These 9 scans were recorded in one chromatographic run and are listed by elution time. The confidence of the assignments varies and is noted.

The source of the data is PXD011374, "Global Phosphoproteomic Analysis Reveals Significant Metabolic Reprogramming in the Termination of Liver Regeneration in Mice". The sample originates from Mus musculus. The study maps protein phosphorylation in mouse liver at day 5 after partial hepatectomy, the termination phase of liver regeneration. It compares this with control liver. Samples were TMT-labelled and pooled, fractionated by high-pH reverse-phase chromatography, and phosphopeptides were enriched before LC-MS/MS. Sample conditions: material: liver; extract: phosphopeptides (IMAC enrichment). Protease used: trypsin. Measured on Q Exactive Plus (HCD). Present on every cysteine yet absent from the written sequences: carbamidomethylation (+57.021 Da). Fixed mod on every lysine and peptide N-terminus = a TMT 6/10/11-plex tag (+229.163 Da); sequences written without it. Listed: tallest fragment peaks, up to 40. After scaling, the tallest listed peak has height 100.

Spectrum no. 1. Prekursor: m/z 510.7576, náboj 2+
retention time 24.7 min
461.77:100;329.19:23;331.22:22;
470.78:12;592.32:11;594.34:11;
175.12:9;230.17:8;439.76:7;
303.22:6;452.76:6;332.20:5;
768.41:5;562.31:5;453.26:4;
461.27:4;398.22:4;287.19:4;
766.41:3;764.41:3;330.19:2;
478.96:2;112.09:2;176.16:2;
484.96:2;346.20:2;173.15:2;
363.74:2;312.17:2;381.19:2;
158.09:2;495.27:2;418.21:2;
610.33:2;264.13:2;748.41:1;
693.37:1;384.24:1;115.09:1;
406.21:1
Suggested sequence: TPPS[Phospho]PGR
Confidence: 90%
Peaks accounted for:
* 175.12 = y1
* 329.19 = y3
* 331.22 = b1
* 158.09 = y1-NH3
* 312.17 = y3-NH3
* 398.22 = y4-H3PO4
* 495.27 = y5-H3PO4
* 592.32 = y6-H3PO4
* 594.34 = b4-H3PO4
* 748.41 = b6-H3PO4
* 303.22 = a1
* 461.77 = prec-H3PO4(2+)
* 112.09 = immonium R-NH3
* 230.17 = tag ion

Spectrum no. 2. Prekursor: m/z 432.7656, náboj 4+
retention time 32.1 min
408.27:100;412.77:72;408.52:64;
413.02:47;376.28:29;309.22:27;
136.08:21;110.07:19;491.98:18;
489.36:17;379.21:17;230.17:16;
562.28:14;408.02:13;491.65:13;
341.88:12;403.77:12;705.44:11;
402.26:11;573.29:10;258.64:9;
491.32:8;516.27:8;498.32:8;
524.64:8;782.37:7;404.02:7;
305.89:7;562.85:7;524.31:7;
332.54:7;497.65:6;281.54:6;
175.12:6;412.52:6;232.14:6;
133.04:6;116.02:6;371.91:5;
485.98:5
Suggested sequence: KVRT[Phospho]SELK
Confidence: 40%
Other candidates: KVRTS[Phospho]ELK, 10%; something unlisted, 50%
Peaks accounted for (best match):
* 376.28 = y1
* 489.36 = y2
* 705.44 = y4
* 281.54 = b3(3+)
* 341.88 = b4(3+)
* 408.27 = prec-H3PO4(4+)
* 230.17 = tag ion
* 408.52 = prec-H3PO4(4+) M+1

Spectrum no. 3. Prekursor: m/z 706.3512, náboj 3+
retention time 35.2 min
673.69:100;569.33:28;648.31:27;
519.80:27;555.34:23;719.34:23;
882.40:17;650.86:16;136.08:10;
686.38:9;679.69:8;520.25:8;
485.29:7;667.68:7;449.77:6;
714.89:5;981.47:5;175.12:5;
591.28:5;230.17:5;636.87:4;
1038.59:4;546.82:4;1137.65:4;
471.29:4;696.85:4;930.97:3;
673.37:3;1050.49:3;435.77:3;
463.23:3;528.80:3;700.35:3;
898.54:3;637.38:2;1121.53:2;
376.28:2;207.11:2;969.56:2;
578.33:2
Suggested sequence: VRPASSAAS[Phospho]VYAGAGGSGSR
Confidence: 99%
Peaks accounted for:
* 175.12 = y1
* 463.23 = y5
* 520.25 = y6
* 591.28 = y7
* 648.31 = y8
* 719.34 = y9
* 882.40 = y10
* 981.47 = y11
* 898.54 = b7
* 449.77 = b7(2+)
* 969.56 = b8
* 485.29 = b8(2+)
* 1050.49 = y12-H3PO4
* 1121.53 = y13-H3PO4
* 1038.59 = b9-H3PO4
* 519.80 = b9-H3PO4(2+)
* 1137.65 = b10-H3PO4
* 569.33 = b10-H3PO4(2+)
* 650.86 = b11-H3PO4(2+)
* 686.38 = b12-H3PO4(2+)
* 714.89 = b13-H3PO4(2+)
* 673.69 = prec-H3PO4(3+)
* 700.35 = prec-H2O(3+)
* 136.08 = immonium Y
* 230.17 = tag ion

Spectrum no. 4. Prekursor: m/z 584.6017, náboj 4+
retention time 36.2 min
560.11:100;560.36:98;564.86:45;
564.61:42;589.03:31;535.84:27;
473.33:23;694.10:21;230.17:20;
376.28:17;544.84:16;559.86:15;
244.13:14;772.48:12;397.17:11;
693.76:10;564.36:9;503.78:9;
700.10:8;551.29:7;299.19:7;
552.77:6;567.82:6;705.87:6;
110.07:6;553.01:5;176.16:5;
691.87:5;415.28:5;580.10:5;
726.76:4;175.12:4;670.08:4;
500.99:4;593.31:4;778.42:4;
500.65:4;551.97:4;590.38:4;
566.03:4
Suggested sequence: none found

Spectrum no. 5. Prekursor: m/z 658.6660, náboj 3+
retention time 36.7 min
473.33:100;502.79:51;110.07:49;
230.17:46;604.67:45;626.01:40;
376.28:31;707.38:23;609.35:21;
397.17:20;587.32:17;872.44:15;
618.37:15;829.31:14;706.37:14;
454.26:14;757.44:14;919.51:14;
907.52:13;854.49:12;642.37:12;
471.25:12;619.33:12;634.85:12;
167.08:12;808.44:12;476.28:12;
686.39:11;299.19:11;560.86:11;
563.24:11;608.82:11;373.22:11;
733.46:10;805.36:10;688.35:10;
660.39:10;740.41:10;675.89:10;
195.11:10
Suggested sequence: ELM[Oxidation]SPS[Phospho]PPAEHPK
Confidence: 95%
Other candidates: ELM[Oxidation]S[Phospho]PSPPAEHPK, 5%
Peaks accounted for (best match):
* 376.28 = y1
* 473.33 = y2
* 907.52 = y6
* 454.26 = y6(2+)
* 502.79 = y7(2+)
* 619.33 = b3
* 706.37 = b4
* 642.37 = b4-CH4SO
* 688.35 = b4-H2O
* 872.44 = b6-H3PO4
* 626.01 = prec-H3PO4(3+)
* 195.11 = internal-PP
* 110.07 = immonium H
* 230.17 = tag ion

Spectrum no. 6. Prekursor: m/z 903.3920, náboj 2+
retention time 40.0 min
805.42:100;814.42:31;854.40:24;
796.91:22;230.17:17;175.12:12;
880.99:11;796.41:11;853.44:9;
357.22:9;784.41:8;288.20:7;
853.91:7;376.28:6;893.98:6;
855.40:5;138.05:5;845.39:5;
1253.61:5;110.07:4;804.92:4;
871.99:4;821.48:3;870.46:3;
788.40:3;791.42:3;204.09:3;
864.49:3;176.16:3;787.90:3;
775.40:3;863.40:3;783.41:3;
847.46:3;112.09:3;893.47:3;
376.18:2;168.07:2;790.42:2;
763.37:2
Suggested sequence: TFSRGS[Phospho]YQDS[Phospho]LR
Confidence: 40%
Other candidates: TFS[Phospho]RGSYQDS[Phospho]LR, 25%; T[Phospho]FSRGSYQDS[Phospho]LR, 20%
Peaks accounted for (best match):
* 175.12 = y1
* 288.20 = y2
* 357.22 = y3-H3PO4
* 763.37 = y6-H3PO4
* 847.46 = b6-H3PO4
* 1253.61 = b9-H3PO4
* 854.40 = prec-H3PO4(2+)
* 112.09 = immonium R-NH3
* 230.17 = tag ion

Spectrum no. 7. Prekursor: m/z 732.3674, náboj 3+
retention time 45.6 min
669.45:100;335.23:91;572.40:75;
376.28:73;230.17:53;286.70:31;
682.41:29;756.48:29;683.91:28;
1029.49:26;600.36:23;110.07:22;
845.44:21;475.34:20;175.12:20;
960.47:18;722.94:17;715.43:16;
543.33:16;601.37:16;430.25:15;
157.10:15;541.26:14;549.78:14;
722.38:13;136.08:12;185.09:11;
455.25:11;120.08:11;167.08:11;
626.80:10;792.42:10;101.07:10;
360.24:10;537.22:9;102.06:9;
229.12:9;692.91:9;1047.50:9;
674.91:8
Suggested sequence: AELGMNDSPS[Phospho]QSPPVK
Confidence: 70%
Other candidates: AELGMNDS[Phospho]PSQSPPVK, 25%
Peaks accounted for (best match):
* 376.28 = y1
* 475.34 = y2
* 572.40 = y3
* 286.70 = y3(2+)
* 669.45 = y4
* 335.23 = y4(2+)
* 756.48 = y5
* 430.25 = b2
* 543.33 = b3
* 600.36 = b4
* 845.44 = b6
* 960.47 = b7
* 1047.50 = b8
* 1029.49 = b8-H2O
* 157.10 = internal-SP-CO
* 167.08 = internal-SP-H2O
* 185.09 = internal-SP
* 101.07 = immonium Q
* 102.06 = immonium E
* 230.17 = tag ion

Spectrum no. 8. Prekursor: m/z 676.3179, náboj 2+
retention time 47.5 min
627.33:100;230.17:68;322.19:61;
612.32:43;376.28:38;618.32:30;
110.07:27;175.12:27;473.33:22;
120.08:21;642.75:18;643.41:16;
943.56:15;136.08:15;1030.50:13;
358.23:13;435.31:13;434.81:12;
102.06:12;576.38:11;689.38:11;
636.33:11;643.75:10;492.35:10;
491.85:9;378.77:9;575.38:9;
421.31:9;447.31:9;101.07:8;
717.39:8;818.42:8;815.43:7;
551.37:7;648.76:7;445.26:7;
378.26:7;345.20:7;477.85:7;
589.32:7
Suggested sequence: QSPFSSFS[Phospho]R
Confidence: 15%
Other candidates: QSPFS[Phospho]SFSR, 15%; QSPFSS[Phospho]FSR, 15%; something unlisted, 55%
Peaks accounted for (best match):
* 175.12 = y1
* 358.23 = b1
* 445.26 = b2
* 689.38 = b4
* 627.33 = prec-H3PO4(2+)
* 101.07 = immonium Q
* 120.08 = immonium F
* 230.17 = tag ion

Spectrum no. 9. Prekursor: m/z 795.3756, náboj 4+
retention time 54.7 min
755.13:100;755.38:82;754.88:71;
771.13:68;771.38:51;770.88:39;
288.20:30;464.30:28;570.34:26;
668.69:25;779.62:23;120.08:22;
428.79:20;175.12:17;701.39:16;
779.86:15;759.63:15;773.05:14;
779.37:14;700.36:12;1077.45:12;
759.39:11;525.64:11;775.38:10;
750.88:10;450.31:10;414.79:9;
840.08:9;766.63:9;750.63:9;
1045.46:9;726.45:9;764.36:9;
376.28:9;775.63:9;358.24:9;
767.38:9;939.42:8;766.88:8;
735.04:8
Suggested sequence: unassigned